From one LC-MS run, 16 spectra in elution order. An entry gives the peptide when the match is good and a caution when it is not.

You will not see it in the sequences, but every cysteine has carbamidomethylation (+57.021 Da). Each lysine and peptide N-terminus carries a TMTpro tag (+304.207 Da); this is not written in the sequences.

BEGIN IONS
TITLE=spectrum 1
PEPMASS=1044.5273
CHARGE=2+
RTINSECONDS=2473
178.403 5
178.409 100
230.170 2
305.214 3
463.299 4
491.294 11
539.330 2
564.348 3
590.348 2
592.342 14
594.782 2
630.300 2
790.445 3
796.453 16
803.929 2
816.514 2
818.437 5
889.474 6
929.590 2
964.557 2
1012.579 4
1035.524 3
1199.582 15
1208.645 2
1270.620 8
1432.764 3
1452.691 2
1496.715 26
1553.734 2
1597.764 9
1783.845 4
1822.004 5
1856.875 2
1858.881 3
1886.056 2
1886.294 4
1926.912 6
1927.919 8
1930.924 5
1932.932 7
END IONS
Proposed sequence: WTPEAPGSGTTCPGLPR
Certainty: strong
Chemical formula: C85[13C]7H143N23[15N]2O28S | Order not shown by the fragments: P3-E4, P6-C12, P13-R17
Annotated peaks: 305.214 = intact tag | 463.299 = a1 | 491.294 = b1 | 539.330 = y5 | 564.348 = a2 | 592.342 = b2 | 790.445 = a4 | 818.437 = b4 | 889.474 = b5 | 1035.524 = p-H2O++ | 1199.582 = y12 | 1270.620 = y13 | 1496.715 = y15 | 1597.764 = y16

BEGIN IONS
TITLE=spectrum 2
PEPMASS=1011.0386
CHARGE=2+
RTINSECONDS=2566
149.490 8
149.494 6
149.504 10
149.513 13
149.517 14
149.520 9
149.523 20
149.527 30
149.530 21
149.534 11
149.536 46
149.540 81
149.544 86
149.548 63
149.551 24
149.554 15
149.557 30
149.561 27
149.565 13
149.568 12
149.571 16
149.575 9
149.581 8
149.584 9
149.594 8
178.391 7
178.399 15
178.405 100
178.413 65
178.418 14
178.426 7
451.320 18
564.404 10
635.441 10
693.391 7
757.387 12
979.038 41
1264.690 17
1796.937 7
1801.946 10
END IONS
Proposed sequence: M(+15.99)ASFPECTAAAIK
Certainty: moderate
Annotated peaks: 451.320 = y1 | 564.404 = y2 | 635.441 = y3 | 693.391 = b4-CH4SO | 757.387 = b4 | 979.038 = p-CH4SO++ | 1264.690 = y9

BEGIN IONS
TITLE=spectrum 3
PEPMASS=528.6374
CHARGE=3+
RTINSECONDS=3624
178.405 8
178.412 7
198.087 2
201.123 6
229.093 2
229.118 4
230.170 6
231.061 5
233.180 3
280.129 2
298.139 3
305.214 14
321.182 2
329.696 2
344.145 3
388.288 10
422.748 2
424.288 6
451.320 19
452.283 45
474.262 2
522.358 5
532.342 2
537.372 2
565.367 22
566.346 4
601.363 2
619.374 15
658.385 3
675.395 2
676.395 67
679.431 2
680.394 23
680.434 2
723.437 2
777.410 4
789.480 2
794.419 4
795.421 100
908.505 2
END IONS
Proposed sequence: FLDDLGN(-17.03)AK
Certainty: moderate
Annotated peaks: 201.123 = internal LD-CO | 229.118 = internal LD | 231.061 = internal DD | 305.214 = intact tag | 344.145 = internal LDD | 424.288 = a1 | 451.320 = y1 | 452.283 = b1 | 522.358 = y2 | 537.372 = a2 | 565.367 = b2 | 601.363 = y3-H2O | 619.374 = y3 | 658.385 = y4-H2O | 676.395 = y4 | 680.394 = b3 | 777.410 = b4-H2O | 789.480 = y5 | 795.421 = b4 | 908.505 = b5

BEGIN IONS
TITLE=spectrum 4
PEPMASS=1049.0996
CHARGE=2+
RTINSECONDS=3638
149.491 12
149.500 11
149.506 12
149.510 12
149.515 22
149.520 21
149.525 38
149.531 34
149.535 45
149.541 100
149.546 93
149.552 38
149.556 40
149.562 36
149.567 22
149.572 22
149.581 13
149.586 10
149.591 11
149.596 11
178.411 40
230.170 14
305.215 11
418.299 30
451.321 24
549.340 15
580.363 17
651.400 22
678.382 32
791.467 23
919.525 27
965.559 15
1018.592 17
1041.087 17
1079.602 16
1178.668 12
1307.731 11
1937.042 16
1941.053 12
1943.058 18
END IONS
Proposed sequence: LMEIQVNGGTVAEK
Certainty: very strong
Chemical formula: C79[13C]14H159N19[15N]4O28S | Order not shown by the fragments: G8-V11
Annotated peaks: 305.215 = intact tag | 418.299 = b1 | 451.321 = y1 | 549.340 = b2 | 580.363 = y2 | 651.400 = y3 | 678.382 = b3 | 791.467 = b4 | 919.525 = b5 | 965.559 = y7 | 1018.592 = b6 | 1079.602 = y8 | 1178.668 = y9

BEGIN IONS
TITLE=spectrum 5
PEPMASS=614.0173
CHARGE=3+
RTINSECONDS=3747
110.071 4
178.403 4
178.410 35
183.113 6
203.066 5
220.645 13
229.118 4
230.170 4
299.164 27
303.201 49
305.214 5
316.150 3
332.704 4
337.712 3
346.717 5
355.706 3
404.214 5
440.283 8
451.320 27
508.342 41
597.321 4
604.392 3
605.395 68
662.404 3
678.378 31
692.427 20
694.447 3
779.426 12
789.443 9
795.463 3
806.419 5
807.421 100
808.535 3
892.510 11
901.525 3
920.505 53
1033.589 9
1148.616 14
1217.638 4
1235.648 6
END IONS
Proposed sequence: E(-18.01)VYELLDSPGK
Certainty: strong
Chemical formula: C72[13C]14H136N14[15N]4O25 | Order not shown by the fragments: E1-Y3
Annotated peaks: 203.066 = internal DS | 229.118 = internal LD | 303.201 = y3++ | 305.214 = intact tag | 316.150 = internal LDS | 337.712 = y4-H2O++ | 346.717 = y4++ | 451.320 = y1 | 508.342 = y2 | 605.395 = y3 | 678.378 = b3 | 692.427 = y4 | 779.426 = a4 | 789.443 = y5-H2O | 807.421 = b4 | 892.510 = a5 | 920.505 = b5 | 1033.589 = b6 | 1148.616 = b7 | 1217.638 = b8-H2O | 1235.648 = b8

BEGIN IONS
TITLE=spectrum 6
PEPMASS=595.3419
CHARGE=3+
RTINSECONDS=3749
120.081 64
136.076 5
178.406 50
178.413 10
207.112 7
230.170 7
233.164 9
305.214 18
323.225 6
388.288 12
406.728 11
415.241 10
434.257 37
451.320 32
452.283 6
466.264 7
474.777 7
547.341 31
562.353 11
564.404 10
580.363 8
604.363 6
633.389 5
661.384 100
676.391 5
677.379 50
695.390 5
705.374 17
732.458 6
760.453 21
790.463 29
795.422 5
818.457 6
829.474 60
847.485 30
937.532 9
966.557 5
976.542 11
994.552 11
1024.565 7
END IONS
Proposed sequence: ELNVSFIN(-17.03)EK
Certainty: moderate
Annotated peaks: 120.081 = imm. F | 305.214 = intact tag | 434.257 = b1 | 451.320 = y1 | 547.341 = b2 | 562.353 = y2-H2O | 580.363 = y2 | 633.389 = a3 | 661.384 = b3 | 677.379 = y3 | 732.458 = a4 | 760.453 = b4 | 790.463 = y4 | 829.474 = b5-H2O | 847.485 = b5 | 937.532 = y5 | 966.557 = a6 | 976.542 = b6-H2O | 994.552 = b6 | 1024.565 = y6

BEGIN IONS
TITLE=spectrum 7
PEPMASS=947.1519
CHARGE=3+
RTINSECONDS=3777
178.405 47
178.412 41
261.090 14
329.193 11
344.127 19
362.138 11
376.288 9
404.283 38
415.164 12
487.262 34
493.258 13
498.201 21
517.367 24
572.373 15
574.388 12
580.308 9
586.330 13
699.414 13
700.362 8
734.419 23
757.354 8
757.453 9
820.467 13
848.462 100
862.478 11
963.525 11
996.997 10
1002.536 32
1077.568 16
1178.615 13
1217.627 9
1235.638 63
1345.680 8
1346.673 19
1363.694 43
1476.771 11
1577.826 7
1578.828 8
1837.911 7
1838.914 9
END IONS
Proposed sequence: VLGCNPGPM(+31.99)TLQGTNTYLVGTGPR
Certainty: strong
Chemical formula: C115[13C]7H200N32[15N]2O39S2 | Order not shown by the fragments: P6-G7, P8-M9, T10-Q12, G20-T21, G22-R24
Annotated peaks: 261.090 = internal PM(+31.99) | 329.193 = y3 | 344.127 = internal PM(+31.99)T-H2O | 362.138 = internal PM(+31.99)T | 376.288 = a1 | 404.283 = b1 | 415.164 = internal PGPM(+31.99) | 487.262 = y5 | 517.367 = b2 | 574.388 = b3 | 586.330 = y6 | 699.414 = y7 | 734.419 = b4 | 820.467 = a5 | 848.462 = b5 | 862.478 = y8 | 963.525 = y9 | 1002.536 = b7 | 1077.568 = y10 | 1178.615 = y11 | 1217.627 = y12-H2O | 1235.638 = y12 | 1346.673 = y13-NH3 | 1577.826 = y15 | 1578.828 = y15 M+1 | 1837.911 = y17 | 1838.914 = y17 M+1

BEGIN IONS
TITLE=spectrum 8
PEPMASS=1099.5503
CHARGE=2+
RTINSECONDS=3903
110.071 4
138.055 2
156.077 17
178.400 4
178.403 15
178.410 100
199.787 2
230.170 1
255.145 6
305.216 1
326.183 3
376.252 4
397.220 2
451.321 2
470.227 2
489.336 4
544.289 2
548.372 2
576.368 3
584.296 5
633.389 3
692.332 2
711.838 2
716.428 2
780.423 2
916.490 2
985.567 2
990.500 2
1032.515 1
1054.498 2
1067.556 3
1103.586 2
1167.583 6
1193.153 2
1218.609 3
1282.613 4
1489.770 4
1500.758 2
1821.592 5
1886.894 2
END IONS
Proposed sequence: ALSGM(+15.99)CNIDTGLTFAAVH
Certainty: very strong
Chemical formula: C88[13C]7H153N23[15N]2O30S2 | Order not shown by the fragments: C6-N7, T10-T13
Annotated peaks: 110.071 = imm. H | 156.077 = y1 | 255.145 = y2 | 305.216 = intact tag | 326.183 = y3 | 376.252 = b1 | 397.220 = y4 | 489.336 = b2 | 544.289 = y5 | 548.372 = a3 | 576.368 = b3 | 633.389 = b4 | 716.428 = b5-CH4SO | 780.423 = b5 | 916.490 = y9 | 990.500 = b7-CH4SO | 1054.498 = b7 | 1067.556 = p-CH4SO++ | 1103.586 = b8-CH4SO | 1167.583 = b8 | 1218.609 = b9-CH4SO | 1282.613 = b9 | 1489.770 = b12-CH4SO

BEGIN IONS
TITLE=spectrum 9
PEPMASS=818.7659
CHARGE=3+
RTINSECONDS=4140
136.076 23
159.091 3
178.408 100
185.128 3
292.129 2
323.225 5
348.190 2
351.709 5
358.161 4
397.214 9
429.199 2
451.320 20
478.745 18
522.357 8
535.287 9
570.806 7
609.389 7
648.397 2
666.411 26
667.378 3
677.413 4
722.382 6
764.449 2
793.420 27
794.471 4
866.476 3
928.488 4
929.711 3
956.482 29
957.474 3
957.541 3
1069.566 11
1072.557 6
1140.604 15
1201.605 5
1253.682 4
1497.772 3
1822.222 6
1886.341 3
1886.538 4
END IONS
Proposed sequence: SLGCAYLALEDYQGSAK
Certainty: very strong
Chemical formula: C96[13C]14H174N22[15N]4O34S | Order not shown by the fragments: S1-C4
Annotated peaks: 136.076 = imm. Y | 185.128 = internal LA | 292.129 = internal YQ | 348.190 = internal AYL | 358.161 = internal LED | 429.199 = internal ALED | 451.320 = y1 | 522.357 = y2 | 609.389 = y3 | 648.397 = y4-H2O | 666.411 = y4 | 722.382 = b4 | 793.420 = b5 | 794.471 = y5 | 928.488 = a6 | 956.482 = b6 | 957.541 = y6 | 1069.566 = b7 | 1072.557 = y7 | 1140.604 = b8 | 1201.605 = y8 | 1253.682 = b9

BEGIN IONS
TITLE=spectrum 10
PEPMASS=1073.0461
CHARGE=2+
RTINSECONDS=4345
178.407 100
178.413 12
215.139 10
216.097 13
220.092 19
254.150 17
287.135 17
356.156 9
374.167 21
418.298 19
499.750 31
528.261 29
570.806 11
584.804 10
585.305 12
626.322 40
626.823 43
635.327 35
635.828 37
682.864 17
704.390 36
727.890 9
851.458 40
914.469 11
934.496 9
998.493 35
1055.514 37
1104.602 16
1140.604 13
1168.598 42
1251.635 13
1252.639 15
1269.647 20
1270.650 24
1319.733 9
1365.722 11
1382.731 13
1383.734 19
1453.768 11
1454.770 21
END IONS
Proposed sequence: LGNDFM(+15.99)GITLASSQAVSN
Certainty: very strong
Chemical formula: C85[13C]7H150N22[15N]2O32S | Order not shown by the fragments: G2-D4, S12-V16, S17-N18
Annotated peaks: 220.092 = y2 | 287.135 = internal SQA | 374.167 = internal ASSQ | 418.298 = b1 | 704.390 = b4 | 851.458 = b5 | 934.496 = b6-CH4SO | 998.493 = b6 | 1055.514 = b7 | 1104.602 = b8-CH4SO | 1140.604 = a8 | 1168.598 = b8 | 1251.635 = b9-H2O | 1252.639 = b9-H2O M+1 | 1269.647 = b9 | 1270.650 = b9 M+1 | 1382.731 = b10 | 1383.734 = b10 M+1 | 1453.768 = b11

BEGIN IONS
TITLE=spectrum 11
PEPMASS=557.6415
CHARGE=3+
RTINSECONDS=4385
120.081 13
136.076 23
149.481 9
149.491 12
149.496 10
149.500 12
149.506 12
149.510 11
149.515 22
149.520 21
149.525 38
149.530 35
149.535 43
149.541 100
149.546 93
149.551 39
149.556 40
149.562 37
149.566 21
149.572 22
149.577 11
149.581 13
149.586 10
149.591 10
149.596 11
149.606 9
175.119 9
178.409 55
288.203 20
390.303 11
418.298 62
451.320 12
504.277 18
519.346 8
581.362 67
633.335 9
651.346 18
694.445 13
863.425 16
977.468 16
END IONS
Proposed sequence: LYLNET(-18.01)FSELR
Certainty: weak
Could also be: LYLNE(-18.01)TFSELR (very weak)
The site of the modification is ambiguous.
Annotated peaks, assuming the first: 120.081 = imm. F | 136.076 = imm. Y | 175.119 = y1 | 288.203 = y2 | 390.303 = a1 | 418.298 = b1 | 504.277 = y4 | 581.362 = b2 | 633.335 = y5-H2O | 651.346 = y5 | 694.445 = b3 | 863.425 = y7 | 977.468 = y8

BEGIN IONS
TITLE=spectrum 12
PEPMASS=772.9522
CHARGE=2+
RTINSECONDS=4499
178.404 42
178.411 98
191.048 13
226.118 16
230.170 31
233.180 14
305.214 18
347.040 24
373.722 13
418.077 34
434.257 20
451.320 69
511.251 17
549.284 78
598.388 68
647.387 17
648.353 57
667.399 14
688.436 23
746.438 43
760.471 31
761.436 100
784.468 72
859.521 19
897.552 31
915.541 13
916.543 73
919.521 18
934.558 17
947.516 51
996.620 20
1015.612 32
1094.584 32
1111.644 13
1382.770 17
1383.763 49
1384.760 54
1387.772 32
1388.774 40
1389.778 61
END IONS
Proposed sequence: EDVLWFK
Certainty: very strong
Chemical formula: C62[13C]14H115N11[15N]4O18 | Order not shown by the fragments: none
Annotated peaks: 305.214 = intact tag | 434.257 = b1 | 451.320 = y1 | 549.284 = b2 | 598.388 = y2 | 648.353 = b3 | 761.436 = b4 | 784.468 = y3 | 897.552 = y4 | 919.521 = a5 | 947.516 = b5 | 996.620 = y5 | 1094.584 = b6 | 1111.644 = y6

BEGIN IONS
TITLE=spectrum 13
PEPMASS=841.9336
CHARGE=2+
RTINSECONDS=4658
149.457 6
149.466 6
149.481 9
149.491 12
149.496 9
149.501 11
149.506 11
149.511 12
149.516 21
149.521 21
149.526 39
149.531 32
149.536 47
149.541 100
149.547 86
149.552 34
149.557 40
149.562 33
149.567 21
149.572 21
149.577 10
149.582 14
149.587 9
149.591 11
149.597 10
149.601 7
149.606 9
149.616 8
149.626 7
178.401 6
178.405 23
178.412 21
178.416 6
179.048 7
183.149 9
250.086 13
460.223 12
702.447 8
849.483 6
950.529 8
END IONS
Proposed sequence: IGVGAM(+15.99)TWSPLAC
Certainty: moderate
Annotated peaks: 179.048 = y1 | 250.086 = y2 | 460.223 = y4 | 702.447 = b5 | 849.483 = b6 | 950.529 = b7

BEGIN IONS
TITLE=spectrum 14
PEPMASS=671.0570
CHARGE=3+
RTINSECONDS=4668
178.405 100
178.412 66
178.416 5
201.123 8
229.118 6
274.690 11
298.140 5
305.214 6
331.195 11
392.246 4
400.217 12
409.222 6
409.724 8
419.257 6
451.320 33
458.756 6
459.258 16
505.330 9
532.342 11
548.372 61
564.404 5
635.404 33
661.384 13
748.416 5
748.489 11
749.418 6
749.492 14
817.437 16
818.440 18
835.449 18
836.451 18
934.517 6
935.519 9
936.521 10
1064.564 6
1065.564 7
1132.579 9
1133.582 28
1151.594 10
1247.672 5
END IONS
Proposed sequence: NLESSVESIISPK
Certainty: very strong
Chemical formula: C76[13C]14H153N17[15N]4O29 | Order not shown by the fragments: E7-I9
Annotated peaks: 201.123 = internal SI | 229.118 = internal VE | 274.690 = y2++ | 305.214 = intact tag | 419.257 = b1 | 451.320 = y1 | 532.342 = b2 | 548.372 = y2 | 635.404 = y3 | 661.384 = b3 | 748.416 = b4 | 748.489 = y4 | 817.437 = b5-H2O | 835.449 = b5 | 836.451 = b5 M+1 | 934.517 = b6 | 1132.579 = b8-H2O

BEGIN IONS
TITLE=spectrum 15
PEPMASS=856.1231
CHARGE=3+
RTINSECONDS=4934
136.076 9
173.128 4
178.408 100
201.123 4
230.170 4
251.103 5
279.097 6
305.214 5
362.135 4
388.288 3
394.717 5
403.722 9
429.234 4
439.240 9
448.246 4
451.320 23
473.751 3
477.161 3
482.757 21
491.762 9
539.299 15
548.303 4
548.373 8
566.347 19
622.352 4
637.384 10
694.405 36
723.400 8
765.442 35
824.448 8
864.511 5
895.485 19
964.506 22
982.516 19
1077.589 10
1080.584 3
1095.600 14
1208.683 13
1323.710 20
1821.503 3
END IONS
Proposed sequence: W(+31.99)VTTASLLDYDTVAGADK
Certainty: strong
Chemical formula: C102[13C]14H182N22[15N]4O38 | Order not shown by the fragments: W1-V2, D11-T12
Annotated peaks: 136.076 = imm. Y | 173.128 = internal VT-CO | 201.123 = internal VT | 251.103 = internal DY-CO | 279.097 = internal DY | 305.214 = intact tag | 429.234 = internal SLLD | 451.320 = y1 | 566.347 = y2 | 622.352 = b2 | 637.384 = y3 | 694.405 = y4 | 723.400 = b3 | 765.442 = y5 | 824.448 = b4 | 864.511 = y6 | 895.485 = b5 | 964.506 = b6-H2O | 982.516 = b6 | 1077.589 = b7-H2O | 1080.584 = y8 | 1095.600 = b7 | 1208.683 = b8 | 1323.710 = b9

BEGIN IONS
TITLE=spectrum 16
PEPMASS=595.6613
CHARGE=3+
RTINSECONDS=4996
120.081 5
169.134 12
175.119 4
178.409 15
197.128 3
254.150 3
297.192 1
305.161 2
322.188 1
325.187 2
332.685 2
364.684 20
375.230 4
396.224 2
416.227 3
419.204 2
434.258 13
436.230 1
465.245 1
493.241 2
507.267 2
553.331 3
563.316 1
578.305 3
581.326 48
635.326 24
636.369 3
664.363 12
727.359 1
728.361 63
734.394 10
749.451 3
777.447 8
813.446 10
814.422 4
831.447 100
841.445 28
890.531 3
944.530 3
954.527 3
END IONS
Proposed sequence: EFM(+15.99)ILPVGAANFR
Certainty: very strong
Chemical formula: C76[13C]7H130N18[15N]2O21S | Order not shown by the fragments: none
Annotated peaks: 120.081 = imm. F | 169.134 = internal PV-CO | 175.119 = y1 | 197.128 = internal PV | 254.150 = internal PVG | 305.161 = y2-NH3 | 322.188 = y2 | 325.187 = internal PVGA | 396.224 = internal PVGAA | 416.227 = y8++ | 419.204 = y3-NH3 | 434.258 = b1 | 436.230 = y3 | 507.267 = y4 | 553.331 = a2 | 563.316 = b2-H2O | 578.305 = y5 | 581.326 = b2 | 635.326 = y6 | 664.363 = b3-CH4SO | 728.361 = b3 | 734.394 = y7 | 777.447 = b4-CH4SO | 813.446 = a4 | 814.422 = y8-NH3 | 831.447 = y8 | 841.445 = b4 | 890.531 = b5-CH4SO | 944.530 = y9 | 954.527 = b5

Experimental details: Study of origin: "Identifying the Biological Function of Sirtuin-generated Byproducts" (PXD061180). Sample: Homo sapiens. Experimental condition: strain: HCT116; material: cell lysate; extract: soluble fraction after 48-58 °C heat gradient; multiplexed treatments: water control, O-acetyl-ADP-ribose, ADP-ribose, nicotinamide, NAD, AMP (1 mM each). Proteins were proteolysed with trypsin. Peptides were fragmented with HCD and the spectra were recorded on Orbitrap Fusion Lumos.